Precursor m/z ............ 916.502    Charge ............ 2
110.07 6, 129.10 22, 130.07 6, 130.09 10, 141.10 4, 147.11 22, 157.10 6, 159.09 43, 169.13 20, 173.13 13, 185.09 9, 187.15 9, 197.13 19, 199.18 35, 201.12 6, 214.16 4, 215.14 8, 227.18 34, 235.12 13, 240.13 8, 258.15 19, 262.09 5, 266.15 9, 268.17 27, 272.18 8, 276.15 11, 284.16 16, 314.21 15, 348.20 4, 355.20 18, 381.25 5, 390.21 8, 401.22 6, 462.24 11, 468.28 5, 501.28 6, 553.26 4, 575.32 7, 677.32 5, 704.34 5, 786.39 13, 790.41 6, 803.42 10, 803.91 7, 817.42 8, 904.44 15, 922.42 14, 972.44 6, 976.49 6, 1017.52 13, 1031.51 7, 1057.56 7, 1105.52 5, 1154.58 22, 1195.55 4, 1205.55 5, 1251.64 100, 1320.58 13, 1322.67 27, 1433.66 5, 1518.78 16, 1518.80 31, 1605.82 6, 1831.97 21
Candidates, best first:
* LLSPVAPHLAEELWEK (near certain, 99%)
Elemental formula: C86H134N20O24; Monoisotopic mass: 1830.9880 Da; Intensity explained: 73%; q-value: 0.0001; Measured neutral mass: 1830.989 Da
Peak labels:
m/z 147.11: y1 +K
m/z 276.15: y2 +E
m/z 462.24: y3 +W
m/z 575.32: y4 +L
m/z 904.44: y7 +AEE
m/z 1017.52: y8 +L
m/z 1154.58: y9 +H
m/z 1251.64: y10 +P
m/z 1322.67: y11 +A
m/z 1518.80: y13 +PV
m/z 1605.82: y14 +S
m/z 803.42: y14^2+
m/z 227.18: b2 +LL
m/z 314.21: b3 +S
m/z 129.10: y1-H2O
m/z 130.09: y1-NH3
m/z 258.15: y2-H2O
m/z 199.18: a2
m/z 157.10: internal SP-CO
m/z 169.13: internal PV-CO
m/z 173.13: internal LS-CO
m/z 185.09: internal SP
m/z 197.13: internal PV
m/z 201.12: internal LS
m/z 235.12: internal PH
m/z 266.15: internal SPV-H2O
m/z 268.17: internal PVA
m/z 284.16: internal SPV
m/z 348.20: internal PHL
m/z 355.20: internal SPVA
m/z 677.32: internal PHLAEE
m/z 110.07: imm. H
m/z 159.09: imm. W

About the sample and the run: The sample derives from Bacillus subtilis subsp. subtilis str. 168. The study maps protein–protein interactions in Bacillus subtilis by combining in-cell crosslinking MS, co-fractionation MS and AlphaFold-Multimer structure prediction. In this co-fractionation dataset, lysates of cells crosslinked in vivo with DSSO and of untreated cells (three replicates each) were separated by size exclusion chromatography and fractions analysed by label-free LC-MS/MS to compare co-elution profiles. Sample conditions: strain: 168. Digestion: trypsin. Recorded on Q Exactive.